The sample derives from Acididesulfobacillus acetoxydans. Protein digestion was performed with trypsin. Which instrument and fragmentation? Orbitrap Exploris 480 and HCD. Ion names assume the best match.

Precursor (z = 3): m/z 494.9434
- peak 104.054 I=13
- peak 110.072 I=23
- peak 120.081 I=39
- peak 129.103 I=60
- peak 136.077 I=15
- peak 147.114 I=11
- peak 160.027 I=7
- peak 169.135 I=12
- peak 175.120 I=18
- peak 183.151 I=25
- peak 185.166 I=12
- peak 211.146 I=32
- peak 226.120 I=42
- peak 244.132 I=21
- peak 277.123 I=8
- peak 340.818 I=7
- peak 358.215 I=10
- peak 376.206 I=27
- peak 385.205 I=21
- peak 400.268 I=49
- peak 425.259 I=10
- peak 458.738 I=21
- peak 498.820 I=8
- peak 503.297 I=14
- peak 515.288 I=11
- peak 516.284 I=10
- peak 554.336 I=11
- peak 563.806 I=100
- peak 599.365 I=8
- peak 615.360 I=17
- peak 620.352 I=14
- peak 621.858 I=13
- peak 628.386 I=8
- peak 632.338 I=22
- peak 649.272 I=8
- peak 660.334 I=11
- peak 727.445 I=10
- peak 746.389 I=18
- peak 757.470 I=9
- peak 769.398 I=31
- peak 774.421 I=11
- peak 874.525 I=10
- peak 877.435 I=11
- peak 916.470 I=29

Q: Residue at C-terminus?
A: Arginine, written R.

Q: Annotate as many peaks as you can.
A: H immonium 110.072, F immonium 120.081, y1 175.120, internal-IP-CO 183.151, internal-IP 211.146, b3-H2O 226.120, b3 244.132, y3-NH3 358.215, y6++ 385.205, y7++ 458.738, y4 503.297, y8++ 515.288, y9++ 563.806, y10++ 620.352, y5 632.338, y6 769.398, y7 916.470

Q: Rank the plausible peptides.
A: GSVIPLFHEQISR, almost certain

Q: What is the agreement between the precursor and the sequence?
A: Calc. m/z 494.9403, error +6.3 ppm.

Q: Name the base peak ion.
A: The identity of the m/z 563.806 peak is y9++: the last 9 residues (PLFHEQISR), charge 2+.

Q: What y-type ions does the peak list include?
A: y1, y4, y5, y6, y7, y8, y9 and y10.